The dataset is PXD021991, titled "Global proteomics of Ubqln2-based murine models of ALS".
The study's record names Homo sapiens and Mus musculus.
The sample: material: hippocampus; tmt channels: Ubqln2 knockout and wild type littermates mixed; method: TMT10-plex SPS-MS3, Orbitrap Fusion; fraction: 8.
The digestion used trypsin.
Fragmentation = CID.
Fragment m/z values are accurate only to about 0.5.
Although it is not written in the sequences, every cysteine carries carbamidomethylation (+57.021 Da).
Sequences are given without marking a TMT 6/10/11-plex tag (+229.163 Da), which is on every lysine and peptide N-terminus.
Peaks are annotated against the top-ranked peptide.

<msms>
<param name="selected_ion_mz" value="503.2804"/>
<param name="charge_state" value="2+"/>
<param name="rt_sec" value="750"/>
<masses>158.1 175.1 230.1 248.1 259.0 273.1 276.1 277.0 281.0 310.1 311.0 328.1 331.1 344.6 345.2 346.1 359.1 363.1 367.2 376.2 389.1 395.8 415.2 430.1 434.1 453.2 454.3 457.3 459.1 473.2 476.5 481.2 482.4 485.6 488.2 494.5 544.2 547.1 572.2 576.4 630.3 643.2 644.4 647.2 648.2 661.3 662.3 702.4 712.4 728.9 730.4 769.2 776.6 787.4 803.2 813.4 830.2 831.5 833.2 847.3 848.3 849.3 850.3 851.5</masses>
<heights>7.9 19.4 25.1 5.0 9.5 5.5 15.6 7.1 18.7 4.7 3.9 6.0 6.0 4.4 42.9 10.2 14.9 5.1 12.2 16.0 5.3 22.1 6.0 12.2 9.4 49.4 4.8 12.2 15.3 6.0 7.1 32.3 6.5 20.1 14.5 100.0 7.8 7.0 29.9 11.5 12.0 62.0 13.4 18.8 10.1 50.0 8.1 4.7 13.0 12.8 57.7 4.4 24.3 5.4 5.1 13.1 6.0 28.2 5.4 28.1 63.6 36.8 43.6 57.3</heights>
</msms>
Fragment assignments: 175.1 -> y1+ +R, 276.1 -> y2+ +T, 363.1 -> y3+ +S, 434.1 -> y4+ +A, 547.1 -> y5+ +L, 661.3 -> y6+ +N, 331.1 -> y6++, 345.2 -> b1+ +D, 459.1 -> b2+ +N, 572.2 -> b3+ +L, 643.2 -> b4+ +A, 730.4 -> b5+ +S, 831.5 -> b6+ +T, 158.1 -> y1-NH3+, 259.0 -> y2-NH3+, 712.4 -> b5-H2O+, 813.4 -> b6-H2O+, 544.2 -> a3+, 702.4 -> a5+, 494.5 -> precursor-H2O++, 644.4 -> b4+ iso1, 662.3 -> y6+ iso1
Proposed peptide: DNLASTR
Conf.: very high
Theoretical neutral mass: 1004.5454 Da; Precursor mass error: +0.9 ppm; Order taken from the database: none